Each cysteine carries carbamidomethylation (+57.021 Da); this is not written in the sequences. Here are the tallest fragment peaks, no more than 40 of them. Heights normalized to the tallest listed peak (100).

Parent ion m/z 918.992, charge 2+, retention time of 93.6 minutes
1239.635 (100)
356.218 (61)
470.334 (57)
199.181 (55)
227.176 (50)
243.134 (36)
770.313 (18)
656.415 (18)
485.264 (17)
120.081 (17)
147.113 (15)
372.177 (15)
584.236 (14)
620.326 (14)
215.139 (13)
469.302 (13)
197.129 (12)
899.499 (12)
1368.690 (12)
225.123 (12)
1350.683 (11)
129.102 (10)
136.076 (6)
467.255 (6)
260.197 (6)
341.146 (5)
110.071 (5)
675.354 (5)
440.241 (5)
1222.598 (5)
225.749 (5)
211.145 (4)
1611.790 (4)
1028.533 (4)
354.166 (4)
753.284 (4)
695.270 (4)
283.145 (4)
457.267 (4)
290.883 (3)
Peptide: LIELEPNENEWPLLK
Certainty: near certain
Other contenders: -
Modifications: none; Molecular formula: C85H133N19O26; Cleavages seen: 10 of 14; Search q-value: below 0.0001; Taxon: Solanum lycopersicum; Residues whose order the peaks leave open: P6-N7, N9-E10, P12-L13
Peak identities: y10 = 1239.635, b3 = 356.218, y4 = 470.334, a2 = 199.181, b2 = 227.176, int. IE = 243.134, int. PNENEW = 770.313, y5 = 656.415, int. IELE = 485.264, y1 = 147.113, int. ELE = 372.177, int. PNENE = 584.236, y10++ = 620.326, int. IE-CO = 215.139, b4 = 469.302, y7 = 899.499, y11 = 1368.690, int. IE-H2O = 225.123, y1-H2O = 129.102, y2 = 260.197, int. EPN = 341.146, int. PL = 211.145, y8 = 1028.533, int. ELE-H2O = 354.166

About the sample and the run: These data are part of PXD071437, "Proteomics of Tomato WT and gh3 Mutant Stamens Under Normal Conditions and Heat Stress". The sample derives from Solanum lycopersicum. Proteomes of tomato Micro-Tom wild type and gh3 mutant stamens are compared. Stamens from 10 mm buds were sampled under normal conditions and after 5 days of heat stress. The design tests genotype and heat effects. The sample: strain: Micro-Tom; material: stamens from 10 mm floral buds. The sample was digested using trypsin. Source instrument: Q Exactive.